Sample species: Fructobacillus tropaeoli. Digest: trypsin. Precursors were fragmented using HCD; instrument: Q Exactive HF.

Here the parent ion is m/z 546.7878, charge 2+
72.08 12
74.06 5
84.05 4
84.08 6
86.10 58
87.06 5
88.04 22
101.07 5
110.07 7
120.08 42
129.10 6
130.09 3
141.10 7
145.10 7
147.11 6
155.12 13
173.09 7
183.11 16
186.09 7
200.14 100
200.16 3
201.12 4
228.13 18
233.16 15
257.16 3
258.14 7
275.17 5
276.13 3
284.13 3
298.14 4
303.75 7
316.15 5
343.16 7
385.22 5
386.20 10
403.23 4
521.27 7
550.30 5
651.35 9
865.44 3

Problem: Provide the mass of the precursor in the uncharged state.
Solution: Take the m/z, subtract 1.00728, multiply what remains by 2, and you get 1091.561 Da.

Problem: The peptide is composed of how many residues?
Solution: Peptide length = 9 residues.

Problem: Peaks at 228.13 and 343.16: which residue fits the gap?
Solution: Measured gap 115.03 versus residue mass 115.03: a match to aspartate (D).

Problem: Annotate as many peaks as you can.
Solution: 200.14 -> a2, 86.10 -> L/I immonium, 120.08 -> F immonium, 88.04 -> D immonium, 228.13 -> b2, 183.11 -> VT-H2O internal, 72.08 -> V immonium, 386.20 -> y3-NH3, 651.35 -> y5, 343.16 -> b3, 258.14 -> y2-NH3, 129.10 -> y1-H2O, 147.11 -> y1, 84.08 -> K-NH3 immonium, 385.22 -> y3-H2O, 550.30 -> y4, 74.06 -> T immonium, 87.06 -> a1, 275.17 -> y2, 101.07 -> Q immonium, 316.15 -> DVT internal, 298.14 -> DVT-H2O internal, 403.23 -> y3, 84.05 -> Q-NH3 immonium, 201.12 -> VT internal, 257.16 -> y2-H2O, 865.44 -> y7, 130.09 -> y1-NH3, 276.13 -> FQ internal

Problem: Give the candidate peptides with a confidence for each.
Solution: NIDVTFQQK - firm

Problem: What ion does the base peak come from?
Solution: The peak at m/z 200.14 is a2: the first 2 residues (NI), charge 1+, minus CO.